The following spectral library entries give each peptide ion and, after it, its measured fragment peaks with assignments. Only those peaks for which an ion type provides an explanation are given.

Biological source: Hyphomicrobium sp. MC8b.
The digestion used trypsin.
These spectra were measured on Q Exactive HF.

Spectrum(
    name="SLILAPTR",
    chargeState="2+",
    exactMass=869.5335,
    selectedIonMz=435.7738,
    peak_list={70.066: (11, "Imm-P"), 74.061: (2, "Imm-T"), 86.097: (100, "Imm-L/I"), 173.128: (44, "a2"), 175.118: (15, "y1"), 199.107: (1, "int. PT"), 199.181: (10, "int. LI-CO"), 201.123: (21, "b2"), 227.176: (4, "int. LI"), 314.207: (2, "b3"), 356.192: (11, "y3-NH3"), 373.219: (8, "y3"), 427.228: (4, "y4-NH3"), 444.255: (22, "y4"), 557.340: (26, "y5"), 670.422: (10, "y6")}
)
ID confidence: very high, 98%

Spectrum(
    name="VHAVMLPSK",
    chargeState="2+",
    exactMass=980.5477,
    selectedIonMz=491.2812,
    peak_list={70.066: (62, "Imm-P"), 72.081: (54, "Imm-V"), 84.081: (71, "Imm-K-NH3"), 86.097: (84, "Imm-L/I"), 104.053: (27, "Imm-M"), 110.071: (100, "Imm-H"), 129.102: (82, "y1-H2O"), 130.086: (18, "y1-NH3"), 143.118: (13, "int. AV-CO"), 147.113: (58, "y1"), 171.112: (9, "int. AV"), 185.091: (12, "int. PS"), 209.103: (14, "int. HA"), 209.139: (18, "a2"), 234.145: (17, "y2"), 237.135: (72, "b2"), 302.154: (31, "int. AVM"), 308.171: (28, "b3"), 331.196: (96, "y3"), 439.213: (11, "int. HAVM"), 745.424: (14, "y7")}
)
ID confidence: very high, 98%

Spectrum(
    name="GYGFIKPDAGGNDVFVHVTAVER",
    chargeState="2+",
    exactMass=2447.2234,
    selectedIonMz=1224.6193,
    peak_list={175.119: (8, "y1"), 177.102: (4, "int. GF-CO"), 193.097: (9, "a2"), 205.097: (3, "int. GF"), 221.092: (13, "b2"), 233.166: (2, "int. FI-CO"), 242.185: (13, "int. IK"), 261.158: (2, "int. FI"), 278.113: (35, "b3"), 397.186: (44, "a4"), 403.231: (2, "y3"), 425.181: (26, "b4"), 474.265: (7, "y4"), 510.271: (20, "a5"), 538.265: (9, "b5"), 575.316: (12, "y5"), 674.382: (8, "y6"), 811.443: (17, "y7"), 878.445: (2, "b8"), 891.935: (5, "y17++"), 910.506: (7, "y8"), 947.473: (3, "y18-NH3++"), 955.991: (11, "y18++"), 1057.580: (14, "y9"), 1156.649: (25, "y10"), 1271.667: (2, "y11"), 1442.725: (5, "y13"), 1443.739: (5, "y13 M+1"), 1499.757: (16, "y14"), 1570.800: (38, "y15"), 1685.801: (6, "y16"), 1765.859: (9, "y17-NH3"), 1782.882: (100, "y17"), 1893.938: (2, "y18-NH3"), 1910.980: (12, "y18")}
)
ID confidence: very high, 99%